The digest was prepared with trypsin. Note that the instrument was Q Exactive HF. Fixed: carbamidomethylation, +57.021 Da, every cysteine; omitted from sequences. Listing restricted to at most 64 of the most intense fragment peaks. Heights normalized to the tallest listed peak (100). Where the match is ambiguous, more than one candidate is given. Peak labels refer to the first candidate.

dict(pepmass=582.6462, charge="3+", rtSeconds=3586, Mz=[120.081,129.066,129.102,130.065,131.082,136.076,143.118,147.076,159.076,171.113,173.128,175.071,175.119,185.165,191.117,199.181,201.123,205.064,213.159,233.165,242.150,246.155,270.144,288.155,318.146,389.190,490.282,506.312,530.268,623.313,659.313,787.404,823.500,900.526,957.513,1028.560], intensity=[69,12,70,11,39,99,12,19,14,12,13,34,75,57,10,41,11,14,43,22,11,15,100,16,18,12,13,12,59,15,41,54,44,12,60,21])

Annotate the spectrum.
175.119 y1; 530.268 y5; 659.313 y6; 787.404 y7; 957.513 y9; 175.071 b2; 288.155 b3; 270.144 b3-H2O; 147.076 a2; 129.066 int. AG; 143.118 int. LG-CO; 171.113 int. LG; 173.128 int. SL-CO; 201.123 int. SL; 205.064 int. GM(+15.99); 242.150 int. LAG; 318.146 int. LGM(+15.99)

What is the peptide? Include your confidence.
SSLLGM(+15.99)LAGIKEPNSGR (confidence 99%)